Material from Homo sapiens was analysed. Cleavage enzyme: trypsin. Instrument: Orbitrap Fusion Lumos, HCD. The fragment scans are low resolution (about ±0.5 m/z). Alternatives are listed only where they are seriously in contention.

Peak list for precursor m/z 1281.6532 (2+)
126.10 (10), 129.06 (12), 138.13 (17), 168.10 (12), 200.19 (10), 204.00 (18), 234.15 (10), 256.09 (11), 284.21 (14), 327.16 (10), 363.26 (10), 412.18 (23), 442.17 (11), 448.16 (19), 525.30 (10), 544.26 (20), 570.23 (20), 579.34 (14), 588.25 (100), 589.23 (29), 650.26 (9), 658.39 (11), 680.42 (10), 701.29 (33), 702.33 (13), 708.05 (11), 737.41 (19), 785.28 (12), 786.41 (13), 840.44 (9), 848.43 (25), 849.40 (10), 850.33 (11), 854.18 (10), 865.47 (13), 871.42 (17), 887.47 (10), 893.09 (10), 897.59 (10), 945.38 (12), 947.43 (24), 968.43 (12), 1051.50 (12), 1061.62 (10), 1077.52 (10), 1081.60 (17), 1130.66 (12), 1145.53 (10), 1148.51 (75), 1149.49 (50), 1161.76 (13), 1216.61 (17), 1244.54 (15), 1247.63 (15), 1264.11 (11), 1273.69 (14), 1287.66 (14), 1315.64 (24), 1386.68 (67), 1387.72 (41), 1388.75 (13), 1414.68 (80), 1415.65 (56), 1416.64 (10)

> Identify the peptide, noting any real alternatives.
RKAFCSFQIYAVPWQGTMTLSK
Conf.: firm, 99%

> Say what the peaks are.
y(2) +SK = 234.15, y(4) +TL = 448.16, y(5) +M = 579.34, y(6) +T = 680.42, y(7) +G = 737.41, y(8) +Q = 865.47, y(9) +W = 1051.50, y(10) +P = 1148.51, y(11) +V = 1247.63, b(7) = 840.44, b(8) +Q = 968.43, b(9) +I = 1081.60, b(10) +Y = 1244.54, b(11) +A = 1315.64, b(12) +V = 1414.68, b(12)++ = 708.05, y(8)-NH3 = 848.43, b(5)-H2O = 588.25, a(10) = 1216.61, a(11) = 1287.66, a(12) = 1386.68, a(1) or y(1)-H2O = 129.06, y(8)-NH3 M+1 = 849.40, y(10) M+1 = 1149.49, b(12) M+1 = 1415.65

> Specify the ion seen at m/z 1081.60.
The ion at m/z 1081.60 is b(9), corresponding to the first 9 residues (RKAFCSFQI), charge 1+.